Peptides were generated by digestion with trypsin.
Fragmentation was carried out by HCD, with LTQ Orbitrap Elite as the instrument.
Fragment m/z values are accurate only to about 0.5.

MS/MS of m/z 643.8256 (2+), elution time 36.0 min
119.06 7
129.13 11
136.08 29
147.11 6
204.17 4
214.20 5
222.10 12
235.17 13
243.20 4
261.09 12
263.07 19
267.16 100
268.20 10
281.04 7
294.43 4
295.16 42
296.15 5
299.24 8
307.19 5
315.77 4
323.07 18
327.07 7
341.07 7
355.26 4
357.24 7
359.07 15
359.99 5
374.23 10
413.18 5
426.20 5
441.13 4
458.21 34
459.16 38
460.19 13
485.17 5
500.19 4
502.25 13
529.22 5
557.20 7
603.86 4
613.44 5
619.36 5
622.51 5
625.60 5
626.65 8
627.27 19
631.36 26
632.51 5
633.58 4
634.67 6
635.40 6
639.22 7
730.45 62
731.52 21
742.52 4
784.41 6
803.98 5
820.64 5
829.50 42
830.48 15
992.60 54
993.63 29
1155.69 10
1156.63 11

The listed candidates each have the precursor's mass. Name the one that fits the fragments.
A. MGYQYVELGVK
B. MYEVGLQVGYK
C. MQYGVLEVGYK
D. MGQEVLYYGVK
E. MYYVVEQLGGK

E fits best. Matching b and y ions: 4 for A, 4 for B, 2 for C, 3 for D and 14 for E.

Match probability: 99%
Fragment assignments:
- 129.13: y1-H2O
- 136.08: immonium Y
- 147.11: y1
- 204.17: y2
- 243.20: y3-H2O
- 261.09: y3
- 267.16: a2
- 295.16: b2
- 357.24: y4-NH3
- 374.23: y4
- 441.13: b3-NH3
- 458.21: b3
- 502.25: y5
- 529.22: a4
- 557.20: b4
- 613.44: y6-H2O
- 631.36: y6
- 632.51: y6 isotope
- 730.45: y7
- 731.52: y7 isotope
- 829.50: y8
- 830.48: y8 isotope
- 992.60: y9
- 993.63: y9 isotope
- 1155.69: y10